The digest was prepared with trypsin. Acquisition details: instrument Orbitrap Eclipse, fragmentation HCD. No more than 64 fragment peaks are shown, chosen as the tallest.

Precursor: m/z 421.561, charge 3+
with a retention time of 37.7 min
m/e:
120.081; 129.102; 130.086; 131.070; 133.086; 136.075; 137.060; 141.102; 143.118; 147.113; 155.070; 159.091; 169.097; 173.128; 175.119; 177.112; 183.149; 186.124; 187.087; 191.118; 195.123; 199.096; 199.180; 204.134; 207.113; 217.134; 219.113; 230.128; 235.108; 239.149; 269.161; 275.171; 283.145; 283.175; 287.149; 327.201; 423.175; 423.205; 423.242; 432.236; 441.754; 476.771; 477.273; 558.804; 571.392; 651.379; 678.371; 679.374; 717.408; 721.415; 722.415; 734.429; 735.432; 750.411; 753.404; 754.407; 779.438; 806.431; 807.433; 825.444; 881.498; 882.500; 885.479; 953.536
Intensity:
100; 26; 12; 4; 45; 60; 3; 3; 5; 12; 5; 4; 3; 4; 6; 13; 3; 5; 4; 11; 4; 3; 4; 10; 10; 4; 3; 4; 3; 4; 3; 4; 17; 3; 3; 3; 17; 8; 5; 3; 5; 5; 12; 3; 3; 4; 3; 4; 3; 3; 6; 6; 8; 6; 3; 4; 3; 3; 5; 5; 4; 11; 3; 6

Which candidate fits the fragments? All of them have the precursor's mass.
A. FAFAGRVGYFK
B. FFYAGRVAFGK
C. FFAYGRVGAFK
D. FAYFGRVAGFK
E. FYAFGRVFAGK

E. Matched b and y ion counts: 3 for A, 3 for B, 2 for C, 4 for D and 6 for E.

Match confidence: confident
Peak labels:
immonium F	120.081
immonium Y	136.075
y1-18	129.102
a2	283.145
y1-17	130.086
y1	147.113
internal-AF-28	191.118
y2	204.134
internal-YA-28	207.113
y7	734.429
y9^2+	476.771
y2-18	186.124
y8	881.498
y3	275.171
y7-17	717.408
internal-AF	219.113
internal-AFGR	432.236
internal-YA	235.108